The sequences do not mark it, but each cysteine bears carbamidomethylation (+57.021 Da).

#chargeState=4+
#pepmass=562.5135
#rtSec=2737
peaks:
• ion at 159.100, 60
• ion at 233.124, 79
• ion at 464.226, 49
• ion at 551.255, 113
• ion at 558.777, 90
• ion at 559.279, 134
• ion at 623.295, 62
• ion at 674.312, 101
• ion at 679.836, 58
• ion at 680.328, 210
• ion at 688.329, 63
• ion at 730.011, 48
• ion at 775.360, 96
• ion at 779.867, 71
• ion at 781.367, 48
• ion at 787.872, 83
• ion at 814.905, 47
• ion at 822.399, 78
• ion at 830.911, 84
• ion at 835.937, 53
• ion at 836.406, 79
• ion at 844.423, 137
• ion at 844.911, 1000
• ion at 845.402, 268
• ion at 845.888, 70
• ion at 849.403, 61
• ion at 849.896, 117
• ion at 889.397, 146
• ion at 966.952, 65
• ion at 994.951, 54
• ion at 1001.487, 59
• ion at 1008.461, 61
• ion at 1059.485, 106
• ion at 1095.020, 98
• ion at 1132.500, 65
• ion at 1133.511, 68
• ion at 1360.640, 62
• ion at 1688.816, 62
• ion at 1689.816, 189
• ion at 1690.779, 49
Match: SQTPQDTNRAEIDSHSFGEK
Est. probability: 99%
Modifications: none
Chemical formula: C92H143N29O37
Monoisotopic mass: 2246.0200 Da
Mass error: +2.2 ppm
Matched intensity: 38%
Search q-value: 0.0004
Source protein: BCL2/adenovirus E1B 19 kDa protein-interacting protein 3 (Bnip3, O55003)
Protein positions: 64-83
Protein's organism: Mus musculus
Peak annotations:
  233.124 c2+
  464.226 z4+
  551.255 z5+
  558.777 c10++
  559.279 c5+
  623.295 c11++
  674.312 c6+
  679.836 c12++
  680.328 z12++
  688.329 z6+
  775.360 c7+
  787.872 z14++
  849.403 c15++
  889.397 c8+
  994.951 c18++
  1008.461 z18++
  1059.485 c19++
  1132.500 z10+
  1133.511 z10+H+

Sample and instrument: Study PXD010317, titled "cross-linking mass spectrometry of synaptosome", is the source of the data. The material is from Mus musculus. Synaptosomes/microsomes isolated by sucrose-gradient centrifugation, cross-linked with 1 mM DSSO, reduced, alkylated, Lys-C/trypsin digested, SCX fractionated; C18 reversed-phase LC on Orbitrap with CID-MS2-MS3-ETD-MS2 acquisition. Sample conditions: run type: fraction series; strain: C57BL/6; material: cerebellum; extract: synaptosome fraction; treatment: DSSO cross-linking; fraction: SCX fraction 17. Peptides were produced with trypsin as the protease. Acquired on LTQ Orbitrap Elite with ETD.